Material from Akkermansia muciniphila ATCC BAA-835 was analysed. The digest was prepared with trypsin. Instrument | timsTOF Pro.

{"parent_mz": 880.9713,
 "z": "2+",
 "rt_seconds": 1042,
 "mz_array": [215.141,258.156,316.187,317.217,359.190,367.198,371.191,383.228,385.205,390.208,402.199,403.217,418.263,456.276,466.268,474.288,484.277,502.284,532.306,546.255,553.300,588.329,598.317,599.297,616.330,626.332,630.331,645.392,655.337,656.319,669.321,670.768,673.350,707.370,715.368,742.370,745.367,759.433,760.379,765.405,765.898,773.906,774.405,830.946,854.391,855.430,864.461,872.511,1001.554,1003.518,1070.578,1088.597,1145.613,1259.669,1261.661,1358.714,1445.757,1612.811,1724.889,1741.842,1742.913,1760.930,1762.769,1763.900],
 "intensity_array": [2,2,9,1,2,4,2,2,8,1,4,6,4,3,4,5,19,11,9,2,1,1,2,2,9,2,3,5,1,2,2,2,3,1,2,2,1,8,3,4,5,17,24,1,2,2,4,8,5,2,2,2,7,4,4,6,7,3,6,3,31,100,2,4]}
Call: TITSVNGSELNLNTGLK
How sure: 0.99
PTMs: none | Error: -2.0 ppm | Bonds covered: 13 of 16 | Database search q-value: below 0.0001 | From protein: PEP-CTERM sorting domain-containing protein (Amuc_2126, B2UPQ7) | Residues: 95-111 | Protein's organism: Akkermansia muciniphila | Precursor neutral mass: 1759.928 Da | Stretches of unproven order: T1-I2, G15-K17
Ion assignments: 1760.93 is prec+, 774.41 is y15++ isotope, 484.28 is b5-H2O+, 773.91 is y15++, 502.28 is b5+, 532.31 is y5+, 616.33 is b6+, 316.19 is b3+, 872.51 is y8+, 385.21 is b4-H2O+, 759.43 is y7+, 1445.76 is y14+, 1145.61 is y11+, 403.22 is b4+, 1358.71 is y13+, 1001.55 is y9+, 474.29 is a5+, 645.39 is y6+, 1259.67 is y12+, 418.26 is y4+, 765.41 is y15-NH3++, 402.20 is int(TSVN), 673.35 is b7+, 630.33 is y12++, 760.38 is b8+, 742.37 is b8-H2O+, 215.14 is b2+, 598.32 is b6-H2O+, 599.30 is b6-NH3+, 656.32 is b7-NH3+, 1088.60 is y10+, 1070.58 is y10-H2O+, 655.34 is b7-H2O+, 317.22 is y3+